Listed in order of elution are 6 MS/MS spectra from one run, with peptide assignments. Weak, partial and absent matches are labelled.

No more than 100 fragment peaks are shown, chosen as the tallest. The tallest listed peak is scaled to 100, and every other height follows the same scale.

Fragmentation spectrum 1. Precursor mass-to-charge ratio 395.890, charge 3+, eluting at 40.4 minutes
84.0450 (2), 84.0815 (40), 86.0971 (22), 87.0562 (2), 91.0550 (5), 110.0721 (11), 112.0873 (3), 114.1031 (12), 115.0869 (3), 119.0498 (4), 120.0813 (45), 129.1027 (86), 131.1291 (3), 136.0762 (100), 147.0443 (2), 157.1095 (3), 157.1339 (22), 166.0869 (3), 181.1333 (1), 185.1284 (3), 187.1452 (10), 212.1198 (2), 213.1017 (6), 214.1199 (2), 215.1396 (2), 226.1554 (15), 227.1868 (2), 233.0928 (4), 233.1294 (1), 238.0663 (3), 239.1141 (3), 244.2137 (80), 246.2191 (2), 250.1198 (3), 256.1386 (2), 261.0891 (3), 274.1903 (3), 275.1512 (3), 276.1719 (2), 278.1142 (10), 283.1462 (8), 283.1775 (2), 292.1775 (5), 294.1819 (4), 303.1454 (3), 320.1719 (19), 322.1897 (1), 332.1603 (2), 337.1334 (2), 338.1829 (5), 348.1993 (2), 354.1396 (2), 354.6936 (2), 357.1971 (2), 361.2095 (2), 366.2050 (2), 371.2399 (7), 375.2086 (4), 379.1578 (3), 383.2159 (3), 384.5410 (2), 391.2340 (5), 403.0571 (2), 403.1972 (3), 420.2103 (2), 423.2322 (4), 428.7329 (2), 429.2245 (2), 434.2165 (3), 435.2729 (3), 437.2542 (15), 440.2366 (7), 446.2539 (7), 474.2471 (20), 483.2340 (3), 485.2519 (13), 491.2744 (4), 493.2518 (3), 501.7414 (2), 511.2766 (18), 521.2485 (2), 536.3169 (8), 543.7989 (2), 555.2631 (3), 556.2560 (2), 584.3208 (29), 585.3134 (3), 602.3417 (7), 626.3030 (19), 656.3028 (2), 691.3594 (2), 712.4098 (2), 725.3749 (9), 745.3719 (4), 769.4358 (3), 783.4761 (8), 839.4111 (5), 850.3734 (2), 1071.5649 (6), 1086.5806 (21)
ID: RYPGKFYRV
Reliability: 99%
Mods: none
Calculated mass: 1184.6455 Da
Intensity explained: 36%
Protein match: Mitogen-activated protein kinase kinase kinase 20 (MAP3K20, Q9NYL2)
Fragment ions: 84.08 [K-NH3 immonium], 112.09 [R-NH3 immonium], 120.08 [F immonium], 136.08 [Y immonium], 274.19 [y2], 283.18 [PGK internal], 292.18 [a2], 303.15 [b2-NH3], 320.17 [b2], 348.20 [y5-NH3²⁺], 366.21 [b6-H2O²⁺], 375.21 [b6²⁺], 437.25 [y3], 446.25 [a4], 474.25 [b4], 584.32 [y4], 585.31 [b5-NH3], 602.34 [b5], 712.41 [y5], 769.44 [y6]
Looks chimeric with: ALYNVDAGHRA, charge 3, m/z 396.20; its peaks: 185.13 [b2], 383.22 [y3], 440.24 [y4], 511.28 [y5], 626.30 [y6], 725.37 [y7], 839.41 [y8]

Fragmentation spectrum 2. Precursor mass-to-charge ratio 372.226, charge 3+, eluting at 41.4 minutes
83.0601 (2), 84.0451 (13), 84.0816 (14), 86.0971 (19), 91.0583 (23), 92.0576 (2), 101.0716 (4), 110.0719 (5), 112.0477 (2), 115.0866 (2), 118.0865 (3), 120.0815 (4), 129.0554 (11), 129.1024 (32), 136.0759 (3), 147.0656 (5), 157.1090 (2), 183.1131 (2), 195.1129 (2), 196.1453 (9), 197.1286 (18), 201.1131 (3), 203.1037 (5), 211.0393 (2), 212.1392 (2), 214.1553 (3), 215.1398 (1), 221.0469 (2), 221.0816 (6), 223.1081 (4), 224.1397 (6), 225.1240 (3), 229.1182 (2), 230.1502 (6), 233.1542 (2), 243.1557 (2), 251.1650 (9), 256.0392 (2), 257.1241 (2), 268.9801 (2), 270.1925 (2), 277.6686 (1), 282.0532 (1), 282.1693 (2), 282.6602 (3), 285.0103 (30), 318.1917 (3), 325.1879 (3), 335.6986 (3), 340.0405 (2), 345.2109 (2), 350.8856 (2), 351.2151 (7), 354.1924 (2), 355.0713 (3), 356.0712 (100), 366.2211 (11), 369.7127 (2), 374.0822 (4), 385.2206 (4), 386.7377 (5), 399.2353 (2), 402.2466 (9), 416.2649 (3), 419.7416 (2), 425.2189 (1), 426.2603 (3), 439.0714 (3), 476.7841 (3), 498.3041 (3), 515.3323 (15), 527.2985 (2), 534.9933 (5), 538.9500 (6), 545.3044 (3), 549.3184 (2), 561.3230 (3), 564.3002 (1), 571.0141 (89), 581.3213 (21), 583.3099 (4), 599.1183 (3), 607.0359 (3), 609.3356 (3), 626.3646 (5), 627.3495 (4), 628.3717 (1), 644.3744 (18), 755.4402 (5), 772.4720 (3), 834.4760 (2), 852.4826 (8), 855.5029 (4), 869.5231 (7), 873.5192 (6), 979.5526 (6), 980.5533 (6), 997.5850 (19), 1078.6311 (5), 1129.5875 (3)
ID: QLTKELRQV
Reliability: 99%
Mods: none
Calculated mass: 1113.6506 Da
Intensity explained: 28%
Protein match: Ras association domain-containing protein 8 (RASSF8, Q8NHQ8)
Fragment ions: 84.05 [E-H2O immonium], 84.08 [K-NH3 immonium], 86.10 [L/I immonium], 101.07 [a1], 118.09 [y1], 214.16 [a2], 224.14 [b2-H2O], 225.12 [b2-NH3], 229.12 [y2-NH3], 325.19 [b3-H2O], 366.22 [p-H2O³⁺], 385.22 [y3-NH3], 386.74 [y6²⁺], 399.24 [ELR internal], 402.25 [y3], 426.26 [b7-H2O²⁺], 498.30 [y4-NH3], 515.33 [y4], 527.30 [ELRQ internal], 583.31 [b5-NH3], 626.36 [y5-H2O], 627.35 [y5-NH3], 644.37 [y5], 755.44 [y6-NH3], 772.47 [y6], 855.50 [y7-H2O], 869.52 [b7], 873.52 [y7], 980.55 [b8-NH3], 997.59 [b8]

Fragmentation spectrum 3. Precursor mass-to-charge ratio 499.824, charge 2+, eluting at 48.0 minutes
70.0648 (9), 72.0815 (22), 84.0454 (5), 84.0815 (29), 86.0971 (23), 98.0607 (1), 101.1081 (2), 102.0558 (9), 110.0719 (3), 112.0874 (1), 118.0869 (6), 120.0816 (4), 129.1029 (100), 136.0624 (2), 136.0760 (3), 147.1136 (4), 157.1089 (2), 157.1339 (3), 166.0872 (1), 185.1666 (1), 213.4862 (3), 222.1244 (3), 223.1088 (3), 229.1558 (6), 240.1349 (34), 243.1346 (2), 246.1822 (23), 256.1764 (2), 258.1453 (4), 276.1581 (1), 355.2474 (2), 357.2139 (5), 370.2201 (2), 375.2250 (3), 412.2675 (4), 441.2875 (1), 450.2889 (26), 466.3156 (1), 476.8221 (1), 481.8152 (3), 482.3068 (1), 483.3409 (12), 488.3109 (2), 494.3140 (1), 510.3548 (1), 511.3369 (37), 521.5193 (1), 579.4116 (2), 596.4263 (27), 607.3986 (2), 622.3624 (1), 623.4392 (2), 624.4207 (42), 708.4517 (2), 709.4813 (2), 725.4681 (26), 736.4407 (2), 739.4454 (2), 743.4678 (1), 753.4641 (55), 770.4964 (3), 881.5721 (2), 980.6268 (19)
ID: RVVGVIEKV
Reliability: 99%
Mods: none
Calculated mass: 997.6284 Da
Intensity explained: 64%
Protein match: Ribosomal protein S6 kinase-like 1 (RPS6KL1, Q9Y6S9)
Fragment ions: 72.08 [V immonium], 84.05 [E-H2O immonium], 84.08 [K-NH3 immonium], 86.10 [L/I immonium], 101.11 [K immonium], 102.06 [E immonium], 112.09 [R-NH3 immonium], 118.09 [y1], 229.16 [y2-NH3], 240.13 [EK-H2O internal], 243.13 [IE internal], 246.18 [y2], 256.18 [b2], 258.15 [EK internal], 355.25 [b3], 357.21 [y3-H2O], 375.23 [y3], 412.27 [b4], 441.29 [b8²⁺], 483.34 [a5], 488.31 [y4], 494.31 [b5-NH3], 511.34 [b5], 596.43 [a6], 607.40 [b6-NH3], 624.42 [b6], 725.47 [a7], 736.44 [b7-NH3], 743.47 [y7], 753.46 [b7]

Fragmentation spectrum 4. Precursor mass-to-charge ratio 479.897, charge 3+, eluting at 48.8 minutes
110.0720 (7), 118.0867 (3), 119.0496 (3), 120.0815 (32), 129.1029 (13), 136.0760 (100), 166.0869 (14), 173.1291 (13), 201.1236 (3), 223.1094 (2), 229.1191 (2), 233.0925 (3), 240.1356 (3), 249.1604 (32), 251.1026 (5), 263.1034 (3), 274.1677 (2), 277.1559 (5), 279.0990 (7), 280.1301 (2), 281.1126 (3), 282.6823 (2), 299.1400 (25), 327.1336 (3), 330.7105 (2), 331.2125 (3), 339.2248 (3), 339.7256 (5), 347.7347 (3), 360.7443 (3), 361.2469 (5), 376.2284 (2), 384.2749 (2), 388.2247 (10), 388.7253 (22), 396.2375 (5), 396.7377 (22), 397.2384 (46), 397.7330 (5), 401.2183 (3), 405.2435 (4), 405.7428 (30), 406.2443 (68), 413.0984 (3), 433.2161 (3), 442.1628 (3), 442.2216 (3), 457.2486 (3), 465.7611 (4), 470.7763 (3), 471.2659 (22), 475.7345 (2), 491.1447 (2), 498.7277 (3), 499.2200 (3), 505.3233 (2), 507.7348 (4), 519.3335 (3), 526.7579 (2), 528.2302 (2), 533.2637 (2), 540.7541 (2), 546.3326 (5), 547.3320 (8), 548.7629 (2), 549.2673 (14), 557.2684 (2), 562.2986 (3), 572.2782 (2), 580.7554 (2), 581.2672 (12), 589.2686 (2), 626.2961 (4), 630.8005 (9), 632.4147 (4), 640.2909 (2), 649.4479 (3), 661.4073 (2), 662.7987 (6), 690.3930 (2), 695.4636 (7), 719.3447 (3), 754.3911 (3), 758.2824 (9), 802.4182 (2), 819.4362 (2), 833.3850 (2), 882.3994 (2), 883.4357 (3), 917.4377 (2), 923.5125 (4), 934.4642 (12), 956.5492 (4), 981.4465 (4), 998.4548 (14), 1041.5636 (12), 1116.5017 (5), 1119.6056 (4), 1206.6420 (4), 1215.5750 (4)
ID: LYYDEKKM(+15.99)ANF
Reliability: 99%
Mods: oxidation on M8
Calculated mass: 1436.6646 Da
Intensity explained: 37%
Protein match: Hypoxia-inducible factor 1-alpha inhibitor (HIF1AN, Q9NWT6)
Fragment ions: 120.08 [F immonium], 136.08 [Y immonium], 166.09 [y1], 249.16 [a2], 263.10 [y2-NH3], 277.16 [b2], 280.13 [y2], 433.22 [y7-H2O²⁺], 442.16 [YYD internal], 442.22 [y7²⁺], 549.27 [y9-CH4SO²⁺], 562.30 [y5-CH4SO], 581.27 [y9²⁺], 626.30 [y5], 630.80 [y10-CH4SO²⁺], 662.80 [y10²⁺], 690.39 [y6-CH4SO], 719.34 [p²⁺], 754.39 [y6], 819.44 [y7-CH4SO], 883.44 [y7], 934.46 [y8-CH4SO], 981.45 [y8-NH3], 998.45 [y8]

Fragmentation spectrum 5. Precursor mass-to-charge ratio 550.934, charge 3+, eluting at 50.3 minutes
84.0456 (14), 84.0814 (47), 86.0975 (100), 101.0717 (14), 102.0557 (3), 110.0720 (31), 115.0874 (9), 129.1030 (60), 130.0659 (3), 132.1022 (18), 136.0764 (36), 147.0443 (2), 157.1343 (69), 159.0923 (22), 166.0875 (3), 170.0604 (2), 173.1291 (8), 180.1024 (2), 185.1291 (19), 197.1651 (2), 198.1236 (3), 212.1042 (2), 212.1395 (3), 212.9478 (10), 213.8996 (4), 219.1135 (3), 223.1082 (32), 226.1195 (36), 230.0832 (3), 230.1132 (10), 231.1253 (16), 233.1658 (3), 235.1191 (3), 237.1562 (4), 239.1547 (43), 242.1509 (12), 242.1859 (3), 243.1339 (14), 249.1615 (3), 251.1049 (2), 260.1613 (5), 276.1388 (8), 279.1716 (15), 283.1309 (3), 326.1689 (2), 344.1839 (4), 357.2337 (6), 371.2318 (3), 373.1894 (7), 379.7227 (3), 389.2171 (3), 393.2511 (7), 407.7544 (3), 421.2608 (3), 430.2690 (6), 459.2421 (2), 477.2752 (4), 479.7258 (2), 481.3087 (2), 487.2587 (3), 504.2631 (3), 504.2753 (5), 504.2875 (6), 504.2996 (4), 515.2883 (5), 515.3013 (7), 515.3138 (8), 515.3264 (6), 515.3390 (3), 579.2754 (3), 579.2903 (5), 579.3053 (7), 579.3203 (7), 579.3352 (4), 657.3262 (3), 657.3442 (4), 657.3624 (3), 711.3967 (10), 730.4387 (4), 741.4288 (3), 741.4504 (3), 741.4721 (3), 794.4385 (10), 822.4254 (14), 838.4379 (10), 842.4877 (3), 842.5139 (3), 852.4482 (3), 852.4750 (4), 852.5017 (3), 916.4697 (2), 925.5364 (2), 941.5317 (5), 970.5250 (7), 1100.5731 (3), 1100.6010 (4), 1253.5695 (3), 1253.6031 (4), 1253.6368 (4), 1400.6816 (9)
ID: SYIRHWDQNERF
Reliability: 45%
Fragment ions: 84.05 [E-H2O immonium], 86.10 [L/I immonium], 101.07 [Q immonium], 102.06 [E immonium], 110.07 [H immonium], 136.08 [Y immonium], 159.09 [W immonium], 166.09 [y1], 223.11 [a2], 226.12 [y3²⁺], 251.10 [b2], 479.73 [b7²⁺], 657.34 [b5], 1400.68 [y10]

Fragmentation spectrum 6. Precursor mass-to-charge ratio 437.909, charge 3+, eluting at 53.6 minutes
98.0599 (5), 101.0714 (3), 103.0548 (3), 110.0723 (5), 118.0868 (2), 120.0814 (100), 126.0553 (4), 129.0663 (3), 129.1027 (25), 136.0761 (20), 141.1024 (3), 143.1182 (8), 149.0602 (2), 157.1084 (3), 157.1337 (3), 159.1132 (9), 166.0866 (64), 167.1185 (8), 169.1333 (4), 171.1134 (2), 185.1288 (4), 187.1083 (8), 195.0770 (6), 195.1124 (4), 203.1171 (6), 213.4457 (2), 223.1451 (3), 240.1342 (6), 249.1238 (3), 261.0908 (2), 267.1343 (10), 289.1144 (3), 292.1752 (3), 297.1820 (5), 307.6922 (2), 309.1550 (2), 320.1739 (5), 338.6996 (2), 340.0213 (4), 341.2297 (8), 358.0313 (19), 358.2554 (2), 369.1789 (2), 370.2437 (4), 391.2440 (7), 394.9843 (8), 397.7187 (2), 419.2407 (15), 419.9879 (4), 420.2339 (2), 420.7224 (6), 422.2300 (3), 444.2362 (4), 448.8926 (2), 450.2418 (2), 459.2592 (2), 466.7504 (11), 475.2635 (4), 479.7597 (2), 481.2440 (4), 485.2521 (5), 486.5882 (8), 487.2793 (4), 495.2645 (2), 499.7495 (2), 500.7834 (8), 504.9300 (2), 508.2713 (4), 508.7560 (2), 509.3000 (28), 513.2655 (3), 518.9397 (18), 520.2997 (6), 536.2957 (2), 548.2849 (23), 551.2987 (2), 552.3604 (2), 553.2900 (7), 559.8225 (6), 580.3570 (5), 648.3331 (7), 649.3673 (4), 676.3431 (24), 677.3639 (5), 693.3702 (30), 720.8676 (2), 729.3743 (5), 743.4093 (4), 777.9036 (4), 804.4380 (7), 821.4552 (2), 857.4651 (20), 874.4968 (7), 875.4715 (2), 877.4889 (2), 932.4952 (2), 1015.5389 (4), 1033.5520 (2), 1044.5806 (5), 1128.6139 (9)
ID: RYVEQKAGITF
Reliability: 99%
Mods: none
Calculated mass: 1310.6983 Da
Intensity explained: 46%
Protein match: ATP-dependent RNA helicase DDX50 (DDX50, Q9BQ39)
Fragment ions: 101.07 [Q immonium], 120.08 [F immonium], 129.07 [AG internal], 136.08 [Y immonium], 143.12 [GI-CO internal], 166.09 [y1], 171.11 [GI internal], 249.12 [y2-H2O], 267.13 [y2], 292.18 [a2], 320.17 [b2], 370.24 [KAGI internal], 391.24 [a3], 419.24 [b3], 466.75 [b8²⁺], 548.28 [b4], 676.34 [b5], 804.44 [b6], 857.47 [b7-H2O], 875.47 [b7], 932.50 [b8], 1128.61 [b10-H2O]

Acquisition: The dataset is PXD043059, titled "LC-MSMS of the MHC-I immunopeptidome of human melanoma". The biological material was derived from Homo sapiens. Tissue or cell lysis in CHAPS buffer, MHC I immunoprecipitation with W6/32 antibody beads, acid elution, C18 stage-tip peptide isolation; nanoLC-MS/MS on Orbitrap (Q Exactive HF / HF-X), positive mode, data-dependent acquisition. Recorded for this sample: extract: MHC class I immunoprecipitated peptides. The peptides were analyzed without enzymatic digestion.